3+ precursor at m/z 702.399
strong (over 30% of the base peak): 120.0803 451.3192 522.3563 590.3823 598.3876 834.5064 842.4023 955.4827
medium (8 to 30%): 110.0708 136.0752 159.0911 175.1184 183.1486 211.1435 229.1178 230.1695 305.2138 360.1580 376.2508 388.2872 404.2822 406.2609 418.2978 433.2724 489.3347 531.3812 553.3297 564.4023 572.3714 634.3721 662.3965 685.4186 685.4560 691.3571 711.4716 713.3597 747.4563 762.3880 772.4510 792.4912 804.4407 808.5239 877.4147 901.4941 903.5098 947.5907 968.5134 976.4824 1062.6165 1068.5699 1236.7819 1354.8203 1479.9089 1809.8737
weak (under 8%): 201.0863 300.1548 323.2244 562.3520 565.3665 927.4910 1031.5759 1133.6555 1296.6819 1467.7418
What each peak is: 451.3192 = y1 +K[TMTpro]; 522.3563 = y2 +A; 685.4186 = y3 +Y; 772.4510 = y4 +S; 901.4941 = y5 +E; 376.2508 = b1 +[TMTpro]-A; 489.3347 = b2 +L; 590.3823 = b3 +T; 834.5064 = b5 +LM; 947.5907 = b6 +L; 1062.6165 = b7 +D; 1133.6555 = b8 +A; 572.3714 = b3-H2O; 685.4560 = b4-H2O; 300.1548 = LDA internal; 360.1580 = MLD internal; 136.0752 = imm(Y); 305.2138 = tag ion
ID: [TMTpro]-ALTLMLDAAESYAK[TMTpro], 99%
PTMs: a TMTpro tag on the N-terminus and a TMTpro tag on K14 | Monoisotopic mass: 2104.1735 Da | Share of listed intensity explained: 43% | Species: Mus musculus | Neutral mass: 2104.175 Da | Residues whose order the peaks leave open: L4-M5

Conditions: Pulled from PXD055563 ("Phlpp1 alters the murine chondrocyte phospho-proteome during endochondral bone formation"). The analysed material came from Mus musculus. Recorded for this sample: material: chondrocytes; extract: total protein (unenriched); fraction: 03. The digest was prepared with trypsin. Analysis was carried out on Orbitrap Fusion Lumos.